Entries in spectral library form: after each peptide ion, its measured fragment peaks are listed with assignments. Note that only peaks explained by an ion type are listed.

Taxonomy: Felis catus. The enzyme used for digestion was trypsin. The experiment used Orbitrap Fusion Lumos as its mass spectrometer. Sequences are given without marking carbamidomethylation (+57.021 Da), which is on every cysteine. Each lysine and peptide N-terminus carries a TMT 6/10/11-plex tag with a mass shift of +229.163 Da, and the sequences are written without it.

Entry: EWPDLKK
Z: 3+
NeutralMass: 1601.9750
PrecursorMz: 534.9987
mz: [1058.692,757.370,622.890,614.360,545.291,529.851,528.994,517.295,423.811,376.275,359.212,331.217,230.169,159.091]
abundance: [7,52,40,9,23,58,5,8,100,23,31,8,45,6]
ann: ["y5+","b4+","y6++","b6++","b2+","y5++","precursor-H2O+++","a2+","y3++","y1+","b1+","a1+","whole tag","W immonium"]
How sure: strong

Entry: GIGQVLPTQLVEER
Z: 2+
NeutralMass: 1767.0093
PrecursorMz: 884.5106
mz: [1481.818,1236.754,1183.674,1084.597,995.608,971.514,797.507,769.517,684.423,656.429,585.355,557.358,539.321,440.249,400.275,372.281,327.166,309.154,304.162,287.191,230.170,175.118]
abundance: [10,15,15,28,9,39,64,14,64,26,49,19,11,10,34,30,16,12,19,27,100,51]
ann: ["y13+","b10+","y10+","y9+","b8+","y8+","b6+","a6+","b5+","a5+","b4+","a4+","int(PTQLV)","int(LPTQ)","b2+","a2+","int(PTQ)","int(PTQ-H2O)","y2+","b1+","whole tag","y1+"]
How sure: very strong